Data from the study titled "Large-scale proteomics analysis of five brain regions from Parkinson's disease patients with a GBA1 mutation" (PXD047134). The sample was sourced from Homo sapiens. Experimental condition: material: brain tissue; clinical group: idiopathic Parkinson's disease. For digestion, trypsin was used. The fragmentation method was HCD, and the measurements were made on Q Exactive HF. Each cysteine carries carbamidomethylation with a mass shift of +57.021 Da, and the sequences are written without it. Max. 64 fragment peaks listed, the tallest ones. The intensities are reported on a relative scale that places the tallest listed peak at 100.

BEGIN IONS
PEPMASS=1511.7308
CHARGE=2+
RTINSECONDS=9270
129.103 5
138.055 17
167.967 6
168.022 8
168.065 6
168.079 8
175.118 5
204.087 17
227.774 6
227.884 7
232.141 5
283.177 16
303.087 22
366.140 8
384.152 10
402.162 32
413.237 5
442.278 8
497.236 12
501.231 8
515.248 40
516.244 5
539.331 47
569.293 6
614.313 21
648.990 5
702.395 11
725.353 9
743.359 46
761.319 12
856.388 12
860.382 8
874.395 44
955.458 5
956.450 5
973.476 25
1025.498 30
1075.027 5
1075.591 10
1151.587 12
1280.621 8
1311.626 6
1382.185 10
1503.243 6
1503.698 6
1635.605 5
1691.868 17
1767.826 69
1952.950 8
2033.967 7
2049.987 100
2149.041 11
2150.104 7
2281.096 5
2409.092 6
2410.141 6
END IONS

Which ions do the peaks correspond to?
[(175.118, "y1"), (232.141, "y2"), (442.278, "y4"), (539.331, "y5"), (702.395, "y6"), (1151.587, "y10"), (1280.621, "y11"), (1767.826, "y15"), (1952.950, "y17"), (2049.987, "y18"), (1025.498, "y18++"), (2149.041, "y19"), (1075.027, "y19++"), (1382.185, "y25++"), (402.162, "b5"), (515.248, "b6"), (614.313, "b7"), (743.359, "b8"), (874.395, "b9"), (973.476, "b10"), (384.152, "b5-H2O"), (497.236, "b6-H2O"), (725.353, "b8-H2O"), (856.388, "b9-H2O"), (955.458, "b10-H2O"), (283.177, "int. PGK"), (413.237, "int. AIVE")]

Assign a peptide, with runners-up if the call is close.
1) SGDAAIVEMVPGKPMCVESFSQYPPLGR - confident

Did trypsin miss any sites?
It has none.

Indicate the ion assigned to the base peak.
Identity of m/z 2049.987: y18 - the last 18 residues (PGKPMCVESFSQYPPLGR), charge 1+.